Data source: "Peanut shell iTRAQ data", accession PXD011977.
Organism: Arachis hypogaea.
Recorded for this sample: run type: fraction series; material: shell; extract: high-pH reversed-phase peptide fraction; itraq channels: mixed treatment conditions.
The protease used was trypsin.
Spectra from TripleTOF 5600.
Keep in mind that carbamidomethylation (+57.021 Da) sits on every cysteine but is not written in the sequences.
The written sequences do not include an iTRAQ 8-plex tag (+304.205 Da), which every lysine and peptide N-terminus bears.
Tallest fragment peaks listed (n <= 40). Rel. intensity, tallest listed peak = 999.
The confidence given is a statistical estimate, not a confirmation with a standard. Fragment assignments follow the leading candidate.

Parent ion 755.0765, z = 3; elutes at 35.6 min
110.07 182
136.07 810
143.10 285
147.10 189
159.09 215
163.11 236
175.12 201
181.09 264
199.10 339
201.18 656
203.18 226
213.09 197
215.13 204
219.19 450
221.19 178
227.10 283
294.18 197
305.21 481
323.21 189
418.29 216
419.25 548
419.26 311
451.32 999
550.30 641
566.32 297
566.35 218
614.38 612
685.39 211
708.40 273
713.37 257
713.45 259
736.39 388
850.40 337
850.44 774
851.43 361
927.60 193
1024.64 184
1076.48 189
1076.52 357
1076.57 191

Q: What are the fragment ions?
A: 451.32 [y1+], 614.38 [y2+], 713.45 [y3+], 1024.64 [y6+], 550.30 [b2+], 736.39 [b3+], 850.40 [b4+], 1076.52 [b6+], 159.09 [Imm-W]

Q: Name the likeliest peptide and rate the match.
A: NMWNPEYPTLVYK
Estimated confidence: 99%
Also possible: none

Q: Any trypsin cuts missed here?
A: No missed cleavages.

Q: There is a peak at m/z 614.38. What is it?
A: Ion y2+ is the peak at m/z 614.38: the last 2 residues (YK), charge 1+.

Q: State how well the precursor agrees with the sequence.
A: Taking 755.0729 as the calculated m/z, the error equals +4.8 ppm.

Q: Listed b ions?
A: b2, b3, b4 and b6.